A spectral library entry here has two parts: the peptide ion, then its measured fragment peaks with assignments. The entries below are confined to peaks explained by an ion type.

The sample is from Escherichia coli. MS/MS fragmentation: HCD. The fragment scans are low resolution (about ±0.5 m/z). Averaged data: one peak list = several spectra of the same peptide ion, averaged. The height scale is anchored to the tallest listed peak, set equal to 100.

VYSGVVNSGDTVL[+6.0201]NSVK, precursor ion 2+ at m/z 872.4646
235.14	38	a2
263.11	56	b2
315.26	21	y3-H2O
379.14	25	a4
389.29	17	b4-H2O
407.17	39	b4
478.27	36	a5
506.25	23	b5
566.38	50	y5
665.46	32	y6
766.51	21	y7
938.52	64	y9
978.56	13	b10
1025.69	74	y10
1122.57	23	y11-NH3
1139.63	98	y11
1140.66	28	y11 isotope
1238.76	100	y12
1239.74	51	y12 isotope
1337.89	22	y13
1394.85	18	y14
1481.93	23	y15
1482.86	22	y15 isotope
Reliability: 99%

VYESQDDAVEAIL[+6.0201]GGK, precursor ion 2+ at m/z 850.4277
235.14	100	a2
380.30	71	y4
392.26	20	b3
493.37	21	y5
564.40	32	y6
565.42	11	y6 isotope
602.38	12	y12-H2O²⁺
693.48	39	y7
694.43	12	y7 isotope
792.51	26	y8
793.44	11	y8 isotope
978.49	21	y10
979.53	10	y10 isotope
1093.56	47	y11
1094.59	18	y11 isotope
1204.62	18	y12-NH3
1308.71	44	y13
1309.72	28	y13 isotope
Reliability: 99%

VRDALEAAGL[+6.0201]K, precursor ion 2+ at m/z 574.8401
239.19	8	b2-NH3
371.27	6	b3
394.32	11	y4
413.92	10	b8²⁺
465.37	16	y5
525.44	4	y10²⁺
594.45	5	y6
684.41	29	b6
755.47	24	b7
883.52	100	b9
884.51	38	b9 isotope
Reliability: 99%

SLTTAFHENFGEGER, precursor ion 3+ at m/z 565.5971
201.12	25	b2
285.19	8	b3-NH3
302.29	7	b3
361.20	16	y3
490.21	6	y4
528.86	8	y9-H2O²⁺
537.92	67	y9²⁺
547.27	19	y5
548.31	8	y5 isotope
559.66	15	parent-H2O³⁺
611.46	28	y10²⁺
647.09	36	y11²⁺
687.28	5	b13-H2O²⁺
694.32	9	y6
697.57	45	y12²⁺
748.05	100	y13²⁺
808.37	30	y7
809.34	11	y7 isotope
937.42	46	y8
938.43	19	y8 isotope
1074.48	33	y9
1075.49	23	y9 isotope
1221.56	11	y10
1222.54	6	y10 isotope
1292.57	8	y11
Reliability: 99%